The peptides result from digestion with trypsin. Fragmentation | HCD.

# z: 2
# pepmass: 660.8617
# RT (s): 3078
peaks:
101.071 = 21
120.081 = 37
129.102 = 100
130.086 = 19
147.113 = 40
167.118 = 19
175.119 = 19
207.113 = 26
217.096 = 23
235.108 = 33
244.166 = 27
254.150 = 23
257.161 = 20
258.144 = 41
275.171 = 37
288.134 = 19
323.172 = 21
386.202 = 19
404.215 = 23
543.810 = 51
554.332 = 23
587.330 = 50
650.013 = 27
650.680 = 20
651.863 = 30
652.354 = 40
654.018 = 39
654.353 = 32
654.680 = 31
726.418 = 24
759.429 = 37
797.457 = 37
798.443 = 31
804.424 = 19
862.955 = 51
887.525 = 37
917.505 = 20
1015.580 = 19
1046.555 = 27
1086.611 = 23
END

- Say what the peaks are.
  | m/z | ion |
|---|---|
| 147.113 | y1 +K |
| 275.171 | y2 +Q |
| 404.215 | y3 +E |
| 759.429 | y6 +ELL |
| 887.525 | y7 +K |
| 1015.580 | y8 +Q |
| 1086.611 | y9 +A |
| 543.810 | y9++ |
| 587.330 | y10++ +S |
| 235.108 | b2 +FS |
| 804.424 | b7 |
| 917.505 | b8 +L |
| 1046.555 | b9 +E |
| 129.102 | y1-H2O |
| 130.086 | y1-NH3 |
| 257.161 | y2-H2O |
| 258.144 | y2-NH3 |
| 386.202 | y3-H2O |
| 217.096 | b2-H2O |
| 288.134 | b3-H2O |
| 207.113 | a2 |
| 651.863 | parent-H2O++ |
| 652.354 | parent-NH3++ |
| 101.071 | Q immonium |
| 120.081 | F immonium |

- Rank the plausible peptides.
  FSAQKELLEQK
How sure: 99%

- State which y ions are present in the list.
  y1, y2, y3, y6, y7, y8, y9 and y10.